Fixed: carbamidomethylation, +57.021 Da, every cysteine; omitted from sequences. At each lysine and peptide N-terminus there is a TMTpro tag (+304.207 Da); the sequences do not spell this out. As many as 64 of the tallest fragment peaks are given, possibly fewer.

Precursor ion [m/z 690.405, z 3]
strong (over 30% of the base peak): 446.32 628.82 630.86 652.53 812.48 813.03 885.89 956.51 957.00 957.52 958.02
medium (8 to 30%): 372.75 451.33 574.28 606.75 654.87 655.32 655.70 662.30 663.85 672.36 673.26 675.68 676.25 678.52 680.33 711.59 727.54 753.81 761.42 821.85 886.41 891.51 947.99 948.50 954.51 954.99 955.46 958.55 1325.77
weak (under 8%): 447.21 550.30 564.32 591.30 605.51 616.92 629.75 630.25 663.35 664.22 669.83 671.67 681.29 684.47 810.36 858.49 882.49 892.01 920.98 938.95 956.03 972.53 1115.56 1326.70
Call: GLLRPLGPAELSDGTLR (prob. 0.90)
Modifications: only the fixed ones
Molecular formula: C85[13C]7H158N24[15N]2O27
Explained intensity: 28%
Cleavages seen: 7 of 16
Taxon: Streptomyces formicae
Order taken from the database: G1-R4, P5-L6, G7-E10, S12-D13, G14-T15
What each peak is:
y4: 446.32
y7: 761.42
y11: 1115.56
y13: 1325.77
y13^2: 663.85
b4^2: 372.75
b6: 954.51
b10^2: 655.32
b11^2: 711.59
b13^2: 812.48
b15^2: 891.51
b16^2: 947.99
y6-H2O: 630.25
b4-NH3: 727.54
b15-H2O^2: 882.49
parent-H2O^3: 684.47
y4+i: 447.21
y13+i: 1326.70

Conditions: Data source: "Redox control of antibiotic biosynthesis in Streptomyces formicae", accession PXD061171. The sample is from Streptomyces formicae. The sample: material: whole-cell biomass; medium: SFM agar; time: 5 days growth. Enzyme used for proteolysis: trypsin. Peptides were fragmented with CID and the spectra were recorded on Orbitrap Eclipse. Fragment tolerance: 0.5 m/z.